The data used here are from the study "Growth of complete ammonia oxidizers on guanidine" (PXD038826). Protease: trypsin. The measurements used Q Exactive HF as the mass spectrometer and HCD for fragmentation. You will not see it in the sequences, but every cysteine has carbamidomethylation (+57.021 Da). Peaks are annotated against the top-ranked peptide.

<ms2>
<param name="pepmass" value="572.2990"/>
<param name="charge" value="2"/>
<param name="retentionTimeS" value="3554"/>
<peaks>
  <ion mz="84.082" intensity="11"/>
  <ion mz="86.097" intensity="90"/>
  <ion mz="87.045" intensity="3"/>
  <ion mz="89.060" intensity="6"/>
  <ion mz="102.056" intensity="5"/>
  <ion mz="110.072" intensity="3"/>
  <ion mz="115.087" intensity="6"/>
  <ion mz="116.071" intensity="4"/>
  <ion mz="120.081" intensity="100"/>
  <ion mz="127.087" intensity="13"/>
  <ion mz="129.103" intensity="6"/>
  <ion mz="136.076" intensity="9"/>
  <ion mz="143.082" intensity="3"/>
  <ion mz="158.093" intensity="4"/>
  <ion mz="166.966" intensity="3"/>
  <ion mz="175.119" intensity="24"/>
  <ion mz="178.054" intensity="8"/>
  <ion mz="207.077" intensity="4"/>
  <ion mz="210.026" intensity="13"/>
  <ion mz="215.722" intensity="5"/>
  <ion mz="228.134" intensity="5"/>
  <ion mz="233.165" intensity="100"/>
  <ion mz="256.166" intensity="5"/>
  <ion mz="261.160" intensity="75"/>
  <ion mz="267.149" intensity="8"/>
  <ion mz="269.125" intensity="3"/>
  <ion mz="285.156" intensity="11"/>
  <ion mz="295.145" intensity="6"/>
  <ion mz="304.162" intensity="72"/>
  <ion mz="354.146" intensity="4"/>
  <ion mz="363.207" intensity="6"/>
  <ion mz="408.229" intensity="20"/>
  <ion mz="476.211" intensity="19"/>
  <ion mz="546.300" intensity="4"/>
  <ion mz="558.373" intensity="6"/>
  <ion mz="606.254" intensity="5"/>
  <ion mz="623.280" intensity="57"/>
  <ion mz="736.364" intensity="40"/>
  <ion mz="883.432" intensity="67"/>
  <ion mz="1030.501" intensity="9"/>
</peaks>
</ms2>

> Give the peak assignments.
immonium L/I 86.097, immonium E 102.056, immonium F 120.081, y1-NH3 158.093, y1 175.119, a2 233.165, b2 261.160, int FF-CO 267.149, int FF 295.145, y2 304.162, b3 408.229, y4 476.211, y5-NH3 606.254, y5 623.280, y6 736.364, y7 883.432, y8 1030.501

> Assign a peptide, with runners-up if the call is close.
LFFLFGDER (confidence 99%)

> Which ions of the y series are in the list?
y1, y2, y4, y5, y6, y7 and y8.

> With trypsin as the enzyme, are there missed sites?
No, none.

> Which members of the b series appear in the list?
b2 and b3.

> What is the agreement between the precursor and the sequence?
The computed m/z is 572.2953; the error is therefore +6.5 ppm.